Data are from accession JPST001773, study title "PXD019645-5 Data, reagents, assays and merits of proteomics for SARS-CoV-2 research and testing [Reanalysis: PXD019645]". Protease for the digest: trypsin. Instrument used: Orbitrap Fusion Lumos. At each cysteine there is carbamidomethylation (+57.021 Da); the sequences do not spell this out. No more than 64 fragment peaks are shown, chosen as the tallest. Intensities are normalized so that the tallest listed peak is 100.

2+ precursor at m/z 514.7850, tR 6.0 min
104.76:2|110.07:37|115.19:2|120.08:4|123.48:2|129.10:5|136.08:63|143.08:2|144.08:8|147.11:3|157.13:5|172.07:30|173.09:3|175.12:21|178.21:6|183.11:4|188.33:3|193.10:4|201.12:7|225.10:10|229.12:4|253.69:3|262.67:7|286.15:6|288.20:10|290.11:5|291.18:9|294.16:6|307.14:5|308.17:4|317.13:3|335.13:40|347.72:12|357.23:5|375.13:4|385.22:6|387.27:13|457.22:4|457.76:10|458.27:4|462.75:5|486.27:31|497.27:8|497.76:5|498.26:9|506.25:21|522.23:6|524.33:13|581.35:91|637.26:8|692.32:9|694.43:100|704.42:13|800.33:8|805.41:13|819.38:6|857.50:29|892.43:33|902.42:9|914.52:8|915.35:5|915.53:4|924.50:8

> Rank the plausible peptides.
NGYLGHVIR [99%]

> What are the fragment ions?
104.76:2 ?|110.07:37 Imm-H|115.19:2 ?|120.08:4 ?|123.48:2 ?|129.10:5 ?|136.08:63 Imm-Y|143.08:2 ?|144.08:8 a2|147.11:3 ?|157.13:5 ?|172.07:30 b2|173.09:3 ?|175.12:21 y1|178.21:6 ?|183.11:4 ?|188.33:3 ?|193.10:4 ?|201.12:7 ?|225.10:10 ?|229.12:4 ?|253.69:3 ?|262.67:7 y4^2|286.15:6 ?|288.20:10 y2|290.11:5 ?|291.18:9 y5^2|294.16:6 ?|307.14:5 a3|308.17:4 int(LGH)|317.13:3 b3-H2O|335.13:40 b3|347.72:12 y6^2|357.23:5 ?|375.13:4 ?|385.22:6 ?|387.27:13 y3|457.22:4 ?|457.76:10 y8^2|458.27:4 ?|462.75:5 ?|486.27:31 ?|497.27:8 ?|497.76:5 ?|498.26:9 ?|506.25:21 ?|522.23:6 ?|524.33:13 y4|581.35:91 y5|637.26:8 ?|692.32:9 ?|694.43:100 y6|704.42:13 ?|800.33:8 ?|805.41:13 ?|819.38:6 ?|857.50:29 y7|892.43:33 ?|902.42:9 ?|914.52:8 y8|915.35:5 ?|915.53:4 ?|924.50:8 ?

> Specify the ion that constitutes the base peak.
It is y6 at m/z 694.43: the last 6 residues (LGHVIR), charge 1+.